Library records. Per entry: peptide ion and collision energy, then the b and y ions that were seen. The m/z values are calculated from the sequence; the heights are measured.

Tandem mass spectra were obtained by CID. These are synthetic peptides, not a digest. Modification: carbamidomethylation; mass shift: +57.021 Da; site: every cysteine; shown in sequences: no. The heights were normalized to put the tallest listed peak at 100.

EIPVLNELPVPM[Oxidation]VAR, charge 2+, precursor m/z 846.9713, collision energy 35
243.134 (1)(b2) 246.156 (1)(y2) 340.187 (1)(b3)
345.224 (1)(y3) 393.221 (1)(y7(2+)) 439.255 (2)(b4)
492.260 (1)(y4) 514.284 (1)(y9(2+)) 552.339 (4)(b5)
571.305 (1)(y10(2+)) 589.313 (38)(y5) 666.382 (9)(b6)
677.382 (1)(y12(2+)) 688.381 (2)(y6) 725.908 (100)(y13(2+))
782.450 (2)(y14(2+)) 785.434 (65)(y7) 795.425 (8)(b7)
898.518 (14)(y8) 908.509 (29)(b8) 1027.560 (5)(y9)
1104.630 (20)(b10) 1141.603 (12)(y10) 1201.683 (1)(b11)
1254.688 (5)(y11) 1348.718 (1)(b12) 1353.756 (1)(y12)
1447.786 (1)(b13) 1450.809 (2)(y13) 1518.824 (1)(b14)
1563.893 (1)(y14)

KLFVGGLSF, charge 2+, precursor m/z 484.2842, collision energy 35
166.086 (46)(y1) 242.186 (7)(b2) 253.118 (73)(y2)
273.176 (1)(b5(2+)) 301.687 (1)(b6(2+)) 358.229 (1)(b7(2+))
366.202 (5)(y3) 389.255 (26)(b3) 401.745 (18)(b8(2+))
423.224 (5)(y4) 488.323 (3)(b4) 545.345 (8)(b5)
579.314 (29)(y6) 602.366 (5)(b6) 715.450 (100)(b7)
726.382 (10)(y7) 802.482 (88)(b8) 839.466 (1)(y8)

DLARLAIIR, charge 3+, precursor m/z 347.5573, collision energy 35
144.605 (1)(y2(2+)) 175.119 (1)(y1) 201.147 (21)(y3(2+))
228.632 (1)(b4(2+)) 229.118 (12)(b2) 236.666 (1)(y4(2+))
285.174 (1)(b5(2+)) 288.203 (4)(y2) 293.208 (1)(y5(2+))
300.155 (1)(b3) 320.692 (9)(b6(2+)) 371.258 (3)(y6(2+))
377.235 (2)(b7(2+)) 401.287 (10)(y3) 406.777 (100)(y7(2+))
433.777 (1)(b8(2+)) 456.257 (1)(b4) 463.319 (1)(y8(2+))
472.324 (1)(y4) 569.341 (1)(b5) 585.408 (1)(y5)
640.378 (1)(b6) 753.462 (1)(b7)

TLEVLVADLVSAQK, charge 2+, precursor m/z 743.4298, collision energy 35
215.139 (2)(b2) 275.171 (4)(y2) 344.182 (5)(b3)
346.208 (16)(y3) 416.232 (8)(y8(2+)) 433.241 (100)(y4)
443.250 (9)(b4) 522.308 (1)(y10(2+)) 532.309 (16)(y5)
556.334 (13)(b5) 636.364 (3)(y12(2+)) 645.393 (7)(y6)
655.403 (23)(b6) 726.440 (20)(b7) 760.420 (33)(y7)
831.457 (49)(y8) 841.467 (8)(b8) 930.525 (33)(y9)
954.551 (25)(b9) 1043.609 (19)(y10) 1053.619 (94)(b10)
1140.651 (23)(b11) 1142.678 (7)(y11) 1211.688 (4)(b12)
1271.721 (7)(y12) 1339.747 (9)(b13)

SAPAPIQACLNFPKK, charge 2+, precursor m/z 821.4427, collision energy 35
256.129 (1)(b3) 275.208 (1)(y2) 327.166 (1)(b4)
372.261 (3)(y3) 424.219 (1)(b5) 489.266 (1)(y8(2+))
519.329 (3)(y4) 537.303 (1)(b6) 553.295 (1)(y9(2+))
633.372 (2)(y5) 658.363 (40)(y11(2+)) 665.362 (1)(b7)
693.882 (1)(y12(2+)) 736.399 (1)(b8) 742.408 (100)(y13(2+))
746.456 (2)(y6) 777.927 (2)(y14(2+)) 896.429 (1)(b9)
906.487 (3)(y7) 977.524 (6)(y8) 1009.514 (1)(b10)
1105.582 (5)(y9) 1123.556 (1)(b11) 1218.666 (1)(y10)
1270.625 (3)(b12) 1315.719 (12)(y11) 1367.678 (1)(b13)
1386.756 (1)(y12) 1483.809 (1)(y13) 1495.773 (1)(b14)

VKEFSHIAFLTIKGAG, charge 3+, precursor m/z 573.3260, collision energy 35
179.110 (1)(b3(2+)) 204.098 (2)(y3) 223.142 (1)(y5(2+))
228.171 (11)(b2) 273.666 (2)(y6(2+)) 296.160 (1)(b5(2+))
330.208 (4)(y7(2+)) 332.193 (18)(y4) 357.213 (9)(b3)
364.690 (17)(b6(2+)) 403.742 (11)(y8(2+)) 421.232 (26)(b7(2+))
439.261 (18)(y9(2+)) 445.277 (34)(y5) 456.751 (81)(b8(2+))
495.803 (10)(y10(2+)) 504.282 (7)(b4) 530.285 (47)(b9(2+))
546.325 (100)(y6) 564.332 (41)(y11(2+)) 586.827 (75)(b10(2+))
591.314 (3)(b5) 607.848 (10)(y12(2+)) 637.351 (41)(b11(2+))
659.409 (46)(y7) 681.382 (31)(y13(2+)) 693.893 (16)(b12(2+))
728.373 (39)(b6) 745.904 (87)(y14(2+)) 757.940 (9)(b13(2+))
786.451 (13)(b14(2+)) 806.477 (64)(y8) 809.951 (15)(y15(2+))
821.969 (19)(b15(2+)) 841.457 (18)(b7) 877.514 (50)(y9)
912.494 (10)(b8) 990.598 (6)(y10) 1059.562 (6)(b9)
1127.657 (1)(y11) 1172.646 (2)(b10) 1214.689 (1)(y12)
1273.694 (1)(b11) 1386.778 (1)(b12)

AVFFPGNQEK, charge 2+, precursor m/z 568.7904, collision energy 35
171.113 (2)(b2) 276.155 (1)(y2) 288.143 (1)(y5(2+))
318.181 (23)(b3) 336.669 (12)(y6(2+)) 404.214 (1)(y3)
410.203 (4)(y7(2+)) 465.250 (24)(b4) 483.738 (59)(y8(2+))
518.257 (1)(y4) 533.272 (1)(y9(2+)) 562.302 (1)(b5)
575.278 (3)(y5) 619.324 (1)(b6) 672.331 (100)(y6)
733.367 (1)(b7) 819.400 (26)(y7) 861.425 (1)(b8)
966.468 (20)(y8) 990.468 (1)(b9) 1065.536 (1)(y9)

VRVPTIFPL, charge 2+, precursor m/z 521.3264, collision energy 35
229.155 (66)(y2) 256.177 (1)(b2) 277.176 (1)(b5(2+))
333.719 (1)(b6(2+)) 355.245 (2)(b3) 376.223 (18)(y3)
407.253 (4)(b7(2+)) 452.298 (1)(b4) 455.779 (13)(b8(2+))
489.307 (1)(y4) 553.346 (1)(b5) 590.355 (1)(y5)
666.430 (18)(b6) 687.408 (2)(y6) 786.476 (1)(y7)
813.498 (100)(b7) 910.551 (1)(b8) 942.577 (1)(y8)

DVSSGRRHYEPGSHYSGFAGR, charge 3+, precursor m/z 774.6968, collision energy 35
215.103 (1)(b2) 232.140 (1)(y2) 254.137 (1)(y5(2+))
297.653 (1)(y6(2+)) 302.135 (1)(b3) 303.178 (2)(y3)
379.699 (4)(b7(2+)) 389.167 (1)(b4) 446.188 (1)(b5)
447.714 (5)(y8(2+)) 448.228 (6)(b8(2+)) 450.246 (4)(y4)
491.230 (3)(y9(2+)) 507.267 (14)(y5) 519.741 (3)(y10(2+))
529.760 (8)(b9(2+)) 568.268 (27)(y11(2+)) 594.281 (90)(b10(2+))
594.299 (90)(y6) 602.289 (6)(b6) 632.789 (1)(y12(2+))
642.808 (1)(b11(2+)) 671.318 (7)(b12(2+)) 714.834 (12)(b13(2+))
757.363 (47)(y7) 758.390 (19)(b7) 782.850 (6)(y14(2+))
783.364 (17)(b14(2+)) 860.901 (15)(y15(2+)) 864.896 (8)(b15(2+))
894.422 (17)(y8) 895.449 (7)(b8) 908.411 (2)(b16(2+))
936.922 (10)(b17(2+)) 938.951 (3)(y16(2+)) 967.462 (2)(y17(2+))
981.454 (8)(y9) 1010.456 (8)(b18(2+)) 1010.978 (8)(y18(2+))
1038.475 (10)(y10) 1045.975 (19)(b19(2+)) 1054.494 (2)(y19(2+))
1058.513 (2)(b9) 1074.486 (28)(b20(2+)) 1135.528 (100)(y11)
1187.555 (3)(b10) 1264.571 (5)(y12) 1284.608 (1)(b11)
1341.629 (1)(b12) 1427.634 (3)(y13) 1428.661 (3)(b13)
1564.693 (2)(y14) 1565.720 (2)(b14) 1815.816 (1)(b16)
1876.895 (1)(y16)

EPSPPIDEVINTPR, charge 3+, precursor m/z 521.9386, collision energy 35
175.119 (5)(y1) 187.113 (2)(y3(2+)) 227.103 (3)(b2)
244.135 (5)(y4(2+)) 272.172 (14)(y2) 300.677 (24)(y5(2+))
314.135 (4)(b3) 350.211 (9)(y6(2+)) 373.219 (29)(y3)
411.187 (22)(b4) 472.246 (28)(y8(2+)) 487.262 (100)(y4)
577.314 (20)(y10(2+)) 600.346 (72)(y5) 621.324 (11)(b6)
625.841 (54)(y11(2+)) 669.357 (71)(y12(2+)) 699.415 (10)(y6)
717.883 (10)(y13(2+)) 736.351 (6)(b7) 828.457 (3)(y7)
865.394 (28)(b8) 943.484 (3)(y8) 964.462 (34)(b9)
1077.546 (4)(b10) 1191.589 (1)(b11)

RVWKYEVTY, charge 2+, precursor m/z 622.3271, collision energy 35
182.081 (8)(y1) 256.177 (11)(b2) 283.129 (59)(y2)
285.679 (2)(b4(2+)) 367.211 (3)(b5(2+)) 382.197 (4)(y3)
431.732 (18)(b6(2+)) 442.256 (58)(b3) 481.266 (47)(b7(2+))
511.240 (4)(y4) 531.790 (100)(b8(2+)) 544.277 (5)(y8(2+))
570.351 (49)(b4) 674.303 (3)(y5) 733.414 (33)(b5)
802.398 (6)(y6) 862.457 (51)(b6) 961.525 (86)(b7)
988.477 (3)(y7) 1062.573 (5)(b8) 1087.546 (2)(y8)

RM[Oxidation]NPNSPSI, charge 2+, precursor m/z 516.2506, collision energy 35
219.134 (4)(y2) 304.144 (4)(b2) 316.187 (79)(y3)
358.661 (2)(b6(2+)) 403.219 (11)(y4) 407.187 (4)(b7(2+))
418.187 (15)(b3) 450.703 (28)(b8(2+)) 614.314 (11)(y6)
629.282 (13)(b5) 716.314 (100)(b6) 728.357 (4)(y7)
813.367 (1)(b7) 900.399 (4)(b8)